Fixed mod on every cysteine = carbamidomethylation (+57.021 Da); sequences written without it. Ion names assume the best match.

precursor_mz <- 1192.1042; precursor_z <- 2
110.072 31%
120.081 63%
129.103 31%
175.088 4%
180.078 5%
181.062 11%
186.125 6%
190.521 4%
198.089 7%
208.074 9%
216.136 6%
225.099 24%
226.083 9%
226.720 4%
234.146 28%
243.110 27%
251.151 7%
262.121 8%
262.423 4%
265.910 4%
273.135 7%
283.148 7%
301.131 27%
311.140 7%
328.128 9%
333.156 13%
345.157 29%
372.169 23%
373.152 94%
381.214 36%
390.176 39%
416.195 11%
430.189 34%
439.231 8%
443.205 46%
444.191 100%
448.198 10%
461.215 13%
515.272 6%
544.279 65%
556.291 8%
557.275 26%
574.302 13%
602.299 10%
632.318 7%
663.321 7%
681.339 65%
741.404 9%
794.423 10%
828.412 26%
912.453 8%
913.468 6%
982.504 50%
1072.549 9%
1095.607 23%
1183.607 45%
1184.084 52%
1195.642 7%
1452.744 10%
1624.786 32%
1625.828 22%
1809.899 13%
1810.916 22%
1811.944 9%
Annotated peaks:
mz,ion
234.146,y2
381.214,y3
544.279,y4
681.339,y5
794.423,y6
982.504,y8
1452.744,y12
1624.786,y14
1809.899,y16
243.110,b2
390.176,b3
461.215,b4
574.302,b5
129.103,y1-H2O
216.136,y2-H2O
663.321,y5-H2O
225.099,b2-H2O
226.083,b2-NH3
372.169,b3-H2O
373.152,b3-NH3
443.205,b4-H2O
444.191,b4-NH3
556.291,b5-H2O
557.275,b5-NH3
741.404,b7-H2O
186.125,internal GK
251.151,internal LH
262.121,internal NF
273.135,internal HY-CO
283.148,internal YF-CO
301.131,internal HY
311.140,internal YF
333.156,internal NFA
439.231,internal STLH
448.198,internal HYF
110.072,imm H
120.081,imm F
1810.916,y16 iso1
Shortlist: {"QNFALGKGDEEVISTLHYFSK": "99%"}
Monoisotopic mass: 2382.1856 Da
Precursor error: +3.5 ppm
From protein: DCC-interacting protein 13-beta (APPL2, Q8NEU8)
Protein positions: 71-91
Protein's organism: Homo sapiens
Order taken from the database: Q1-N2, G6-K7, G8-D9, E10-I13, S14-T15, S20-K21

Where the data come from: The biological material was derived from Homo sapiens. Cleavage enzyme: trypsin. Frag. method: HCD.